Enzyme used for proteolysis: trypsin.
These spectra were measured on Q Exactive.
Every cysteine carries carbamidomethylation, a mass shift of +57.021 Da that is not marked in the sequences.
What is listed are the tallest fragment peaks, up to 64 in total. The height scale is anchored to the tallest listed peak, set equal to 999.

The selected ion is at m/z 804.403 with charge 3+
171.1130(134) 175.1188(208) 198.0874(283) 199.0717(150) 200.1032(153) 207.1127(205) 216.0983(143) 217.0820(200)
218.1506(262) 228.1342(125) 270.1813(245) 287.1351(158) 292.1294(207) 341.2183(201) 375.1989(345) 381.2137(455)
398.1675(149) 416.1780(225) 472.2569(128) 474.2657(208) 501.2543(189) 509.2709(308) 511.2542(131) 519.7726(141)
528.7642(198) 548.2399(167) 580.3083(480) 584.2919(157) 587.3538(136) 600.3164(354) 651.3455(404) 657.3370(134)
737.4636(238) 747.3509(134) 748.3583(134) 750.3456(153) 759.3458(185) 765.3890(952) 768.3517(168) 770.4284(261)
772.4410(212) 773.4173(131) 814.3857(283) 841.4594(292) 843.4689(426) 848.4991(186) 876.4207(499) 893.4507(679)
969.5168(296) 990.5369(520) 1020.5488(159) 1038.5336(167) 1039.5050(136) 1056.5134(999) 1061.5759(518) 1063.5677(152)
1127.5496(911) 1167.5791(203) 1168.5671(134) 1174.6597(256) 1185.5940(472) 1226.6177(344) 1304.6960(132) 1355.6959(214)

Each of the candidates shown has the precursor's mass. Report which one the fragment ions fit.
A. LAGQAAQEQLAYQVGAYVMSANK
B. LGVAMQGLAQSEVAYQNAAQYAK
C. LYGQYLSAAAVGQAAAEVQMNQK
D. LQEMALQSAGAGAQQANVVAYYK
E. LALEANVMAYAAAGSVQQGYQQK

Answer: B
The number of matched b and y ions is 3 for A, 22 for B, 3 for C, 0 for D and 0 for E.

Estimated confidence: very high
Marked peaks: {"171.11": "b2", "198.09": "int QS-H2O", "199.07": "int SE-H2O", "200.10": "int AQ", "216.10": "int QS", "217.08": "int SE", "218.15": "y2", "228.13": "int GVA", "270.18": "b3", "287.14": "int AQS", "292.13": "int YQ", "341.22": "b4", "381.21": "y3", "416.18": "int AQSE", "472.26": "b5", "509.27": "y4", "528.76": "y9 2+", "580.31": "y5", "600.32": "b6", "651.35": "y6", "657.34": "b7", "748.36": "y7-NH3", "765.39": "y7", "770.43": "b8", "841.46": "b9", "876.42": "y8-NH3", "893.45": "y8", "969.52": "b10", "1038.53": "b11-H2O", "1056.51": "y9", "1127.55": "y10", "1167.58": "b12-H2O", "1168.57": "b12-NH3", "1185.59": "b12", "1226.62": "y11", "1355.70": "b14"}